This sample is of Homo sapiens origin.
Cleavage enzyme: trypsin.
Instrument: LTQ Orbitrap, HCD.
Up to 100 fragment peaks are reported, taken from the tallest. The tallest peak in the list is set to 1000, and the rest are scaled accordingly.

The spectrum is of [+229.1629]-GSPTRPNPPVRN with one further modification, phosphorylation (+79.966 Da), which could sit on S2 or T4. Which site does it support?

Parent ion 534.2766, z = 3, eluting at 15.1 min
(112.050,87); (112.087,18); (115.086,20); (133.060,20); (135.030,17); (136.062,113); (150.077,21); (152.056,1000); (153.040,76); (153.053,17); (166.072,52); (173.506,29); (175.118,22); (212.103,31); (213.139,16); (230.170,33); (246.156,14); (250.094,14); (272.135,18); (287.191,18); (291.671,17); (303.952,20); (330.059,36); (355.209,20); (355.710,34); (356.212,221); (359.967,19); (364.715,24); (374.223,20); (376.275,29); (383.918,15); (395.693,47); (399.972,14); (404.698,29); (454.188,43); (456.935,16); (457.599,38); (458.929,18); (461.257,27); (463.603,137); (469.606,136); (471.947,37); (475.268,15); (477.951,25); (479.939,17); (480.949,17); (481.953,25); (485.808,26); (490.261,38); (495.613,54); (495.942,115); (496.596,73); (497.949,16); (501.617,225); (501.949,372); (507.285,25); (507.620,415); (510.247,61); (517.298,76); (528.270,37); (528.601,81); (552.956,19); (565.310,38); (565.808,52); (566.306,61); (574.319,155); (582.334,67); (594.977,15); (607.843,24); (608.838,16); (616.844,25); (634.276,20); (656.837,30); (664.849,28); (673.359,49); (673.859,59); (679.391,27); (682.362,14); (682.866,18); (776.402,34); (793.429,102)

Site: S2. Peptide: [+229.1629]-GS[+79.9663]PTRPNPPVRN. S2, not T4, is consistent with b2+ at 454.188 and y10++ at 574.319.

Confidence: near certain, 99%
Peak annotations:
133.060 → y1+
582.334 → y5+
291.671 → y5++
793.429 → y7+
475.268 → y8++
574.319 → y10++
287.191 → b1+
454.188 → b2+
404.698 → b5++
510.247 → b7++
656.837 → b10++
272.135 → y2-NH3+
565.310 → y5-NH3+
776.402 → y7-NH3+
565.808 → y10-NH3++
356.212 → b2-H3PO4+
634.276 → b4-H2O+
355.710 → b5-H3PO4++
395.693 → b5-H2O++
461.257 → b7-H3PO4++
607.843 → b10-H3PO4++
501.617 → precursor-H3PO4+++
528.270 → precursor-H2O+++
528.601 → precursor-NH3+++
355.209 → internal PTR
566.306 → internal PTRPN
112.087 → immonium R-NH3
230.170 → tag ion
501.949 → precursor-H3PO4+++ iso1